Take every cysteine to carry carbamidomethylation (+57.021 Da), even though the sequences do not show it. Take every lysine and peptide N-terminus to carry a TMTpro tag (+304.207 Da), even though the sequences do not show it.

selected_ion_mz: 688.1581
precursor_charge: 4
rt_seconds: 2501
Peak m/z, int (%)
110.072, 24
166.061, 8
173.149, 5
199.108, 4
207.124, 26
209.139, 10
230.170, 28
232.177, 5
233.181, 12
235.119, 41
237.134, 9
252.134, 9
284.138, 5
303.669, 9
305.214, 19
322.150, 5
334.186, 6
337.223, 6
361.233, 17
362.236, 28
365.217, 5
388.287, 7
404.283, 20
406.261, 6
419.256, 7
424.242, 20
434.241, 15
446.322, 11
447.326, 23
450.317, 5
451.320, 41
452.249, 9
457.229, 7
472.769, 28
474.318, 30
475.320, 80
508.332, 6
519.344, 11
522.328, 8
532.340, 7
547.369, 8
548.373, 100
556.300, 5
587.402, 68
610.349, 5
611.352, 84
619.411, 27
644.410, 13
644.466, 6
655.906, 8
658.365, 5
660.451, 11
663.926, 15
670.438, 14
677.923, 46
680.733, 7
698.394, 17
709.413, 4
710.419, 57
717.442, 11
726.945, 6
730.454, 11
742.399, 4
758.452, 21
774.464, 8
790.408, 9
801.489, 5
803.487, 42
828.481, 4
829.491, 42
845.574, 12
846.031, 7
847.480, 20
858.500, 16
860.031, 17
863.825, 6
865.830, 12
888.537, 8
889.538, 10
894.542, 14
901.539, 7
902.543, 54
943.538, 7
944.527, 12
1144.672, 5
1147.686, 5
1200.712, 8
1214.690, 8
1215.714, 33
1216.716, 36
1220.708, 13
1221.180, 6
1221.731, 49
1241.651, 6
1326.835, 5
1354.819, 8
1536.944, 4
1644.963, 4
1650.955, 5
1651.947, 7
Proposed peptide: VALEGLRPTIPPGISPHVCK
Estimated confidence: high, 99%
PTMs: only the fixed ones
Chemical formula: C112[13C]14H211N29[15N]4O32S
Calculated mass: 2748.5970 Da
Explained intensity: 37%
Bonds covered: 13 of 19
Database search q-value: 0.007
Protein: Scaffold protein ILK (ILK, Q13418)
Neutral mass: 2748.603 Da
Residues the ladder does not order: L3-E4, L6-R7, P8-I10, P11-G13
Ion assignments: 110.072: H immonium; 252.134: internal-PPG; 305.214: tag ion; 322.150: internal-SPH; 334.186: internal-PHV; 365.217: internal-IPPG; 404.283: b1; 424.242: y4²⁺; 447.326: a2; 451.320: y1; 452.249: internal-PPGIS; 472.769: y5²⁺; 475.320: b2; 522.328: b7²⁺; 611.352: y2; 677.923: b10²⁺; 680.733: b17³⁺; 698.394: y10²⁺; 710.419: y3; 717.442: b4; 774.464: b5; 803.487: b13²⁺; 847.480: y4; 860.031: b14²⁺; 894.542: b15-H2O²⁺; 944.527: y5
Likely co-fragmented peptide: GLPWAPK, charge 2, m/z 688.93; its peaks: 548.373: y2; 619.411: y3; 758.452: b4; 829.491: b5; 902.543: y5

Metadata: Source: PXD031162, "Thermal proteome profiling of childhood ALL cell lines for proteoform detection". Material from Homo sapiens was analysed. Conditions of this sample: material: cells; health: childhood B cell precursor acute lymphoblastic leukemia; extract: soluble protein after heat treatment; fraction: 56. Digested with trypsin. Run on Q Exactive HF, fragmented with HCD.